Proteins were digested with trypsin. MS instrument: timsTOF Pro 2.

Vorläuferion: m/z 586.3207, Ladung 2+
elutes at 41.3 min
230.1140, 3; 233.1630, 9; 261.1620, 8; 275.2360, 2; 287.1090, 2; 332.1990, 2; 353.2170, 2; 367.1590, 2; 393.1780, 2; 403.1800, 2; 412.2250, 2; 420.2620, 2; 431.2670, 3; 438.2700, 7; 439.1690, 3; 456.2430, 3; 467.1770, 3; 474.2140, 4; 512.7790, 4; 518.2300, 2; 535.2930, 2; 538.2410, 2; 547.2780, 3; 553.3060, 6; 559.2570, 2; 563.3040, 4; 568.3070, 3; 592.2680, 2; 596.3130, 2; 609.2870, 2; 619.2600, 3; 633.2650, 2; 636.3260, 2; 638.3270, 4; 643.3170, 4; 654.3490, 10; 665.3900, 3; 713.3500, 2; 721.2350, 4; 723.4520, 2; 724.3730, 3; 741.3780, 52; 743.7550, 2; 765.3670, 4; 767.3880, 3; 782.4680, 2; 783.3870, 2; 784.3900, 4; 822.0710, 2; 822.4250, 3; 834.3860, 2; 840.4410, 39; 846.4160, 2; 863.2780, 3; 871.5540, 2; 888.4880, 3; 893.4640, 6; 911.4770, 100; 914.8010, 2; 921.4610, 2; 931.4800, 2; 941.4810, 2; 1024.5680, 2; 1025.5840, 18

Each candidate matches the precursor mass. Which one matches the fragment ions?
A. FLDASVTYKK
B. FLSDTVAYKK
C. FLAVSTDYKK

Option C. b and y ions matched: 6 for A, 6 for B and 12 for C.

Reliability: high
Peak annotations:
- 438.2700: y3 +YKK
- 553.3060: y4 +D
- 654.3490: y5 +T
- 741.3780: y6 +S
- 840.4410: y7 +V
- 911.4770: y8 +A
- 456.2430: y8 2+
- 1024.5680: y9 +L
- 512.7790: y9 2+
- 261.1620: b2 +FL
- 332.1990: b3 +A
- 431.2670: b4 +V
- 420.2620: y3-H2O
- 535.2930: y4-H2O
- 636.3260: y5-H2O
- 822.4250: y7-H2O
- 893.4640: y8-H2O
- 233.1630: a2
- 403.1800: VSTD internal
- 467.1770: STDY internal